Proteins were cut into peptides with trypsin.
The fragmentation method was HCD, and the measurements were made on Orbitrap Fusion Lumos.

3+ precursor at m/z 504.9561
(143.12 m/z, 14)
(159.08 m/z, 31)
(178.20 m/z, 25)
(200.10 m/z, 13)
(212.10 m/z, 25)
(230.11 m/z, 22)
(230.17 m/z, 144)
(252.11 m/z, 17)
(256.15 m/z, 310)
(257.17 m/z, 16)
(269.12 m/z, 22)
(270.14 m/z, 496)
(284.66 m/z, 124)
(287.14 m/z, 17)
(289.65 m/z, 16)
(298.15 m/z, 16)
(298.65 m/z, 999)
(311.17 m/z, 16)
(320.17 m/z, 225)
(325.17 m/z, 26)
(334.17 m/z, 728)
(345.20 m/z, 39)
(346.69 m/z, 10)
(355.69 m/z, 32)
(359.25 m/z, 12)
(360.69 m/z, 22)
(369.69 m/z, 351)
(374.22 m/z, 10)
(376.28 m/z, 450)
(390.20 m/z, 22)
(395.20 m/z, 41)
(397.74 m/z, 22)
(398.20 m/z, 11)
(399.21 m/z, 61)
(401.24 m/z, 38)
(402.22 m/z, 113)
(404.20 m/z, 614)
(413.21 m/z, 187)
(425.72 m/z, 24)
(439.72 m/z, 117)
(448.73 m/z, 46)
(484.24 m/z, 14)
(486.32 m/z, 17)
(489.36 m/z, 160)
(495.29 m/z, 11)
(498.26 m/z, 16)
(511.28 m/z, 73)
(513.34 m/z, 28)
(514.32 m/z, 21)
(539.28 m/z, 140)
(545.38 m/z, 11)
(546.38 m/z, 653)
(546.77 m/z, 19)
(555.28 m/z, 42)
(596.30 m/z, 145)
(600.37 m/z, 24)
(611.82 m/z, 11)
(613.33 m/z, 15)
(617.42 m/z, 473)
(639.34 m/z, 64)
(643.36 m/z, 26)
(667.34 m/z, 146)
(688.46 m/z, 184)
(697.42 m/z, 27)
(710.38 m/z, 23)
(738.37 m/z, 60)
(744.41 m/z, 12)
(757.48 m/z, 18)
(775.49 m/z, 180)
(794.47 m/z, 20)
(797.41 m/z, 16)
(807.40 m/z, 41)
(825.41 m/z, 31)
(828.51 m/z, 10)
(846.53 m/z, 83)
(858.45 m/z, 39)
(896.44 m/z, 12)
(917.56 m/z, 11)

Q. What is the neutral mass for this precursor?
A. It is 1511.846 Da, since (m/z − 1.00728) × 3 gives that value.

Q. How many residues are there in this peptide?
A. Length: 12 residues.

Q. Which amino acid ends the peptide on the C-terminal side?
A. Lysine [K].

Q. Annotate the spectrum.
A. 159.08 [int. AS], 200.10 [int. GAA], 212.10 [int. AAS-H2O], 230.11 [int. AAS], 230.17 [intact tag], 252.11 [int. GHG], 270.14 [b3 2+], 287.14 [int. GAAS], 289.65 [b4-H2O 2+], 298.65 [b4 2+], 325.17 [b5-H2O 2+], 334.17 [b5 2+], 345.20 [b1], 359.25 [y1-NH3], 360.69 [b6-H2O 2+], 369.69 [b6 2+], 374.22 [a2], 376.28 [y1], 402.22 [b2], 404.20 [b7-H2O 2+], 413.21 [b7 2+], 439.72 [b8-H2O 2+], 448.73 [b8 2+], 484.24 [b9 2+], 489.36 [y2], 511.28 [a3], 539.28 [b3], 546.38 [y3], 596.30 [b4], 617.42 [y4], 639.34 [a5], 667.34 [b5], 688.46 [y5], 710.38 [a6], 738.37 [b6], 757.48 [y6-H2O], 775.49 [y6], 797.41 [a7], 807.40 [b7-H2O], 825.41 [b7], 828.51 [y7-H2O], 846.53 [y7], 896.44 [b8], 917.56 [y8]

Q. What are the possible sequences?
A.
1. (+229.16)-N(+0.98)GHGAASAAGLK(+229.16) [0.99]

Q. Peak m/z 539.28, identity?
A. The peak at m/z 539.28 is the ion b3, which here means the first 3 residues (NGH), charge 1+.

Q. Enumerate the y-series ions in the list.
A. y1, y2, y3, y4, y5, y6, y7 and y8.

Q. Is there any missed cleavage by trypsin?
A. No.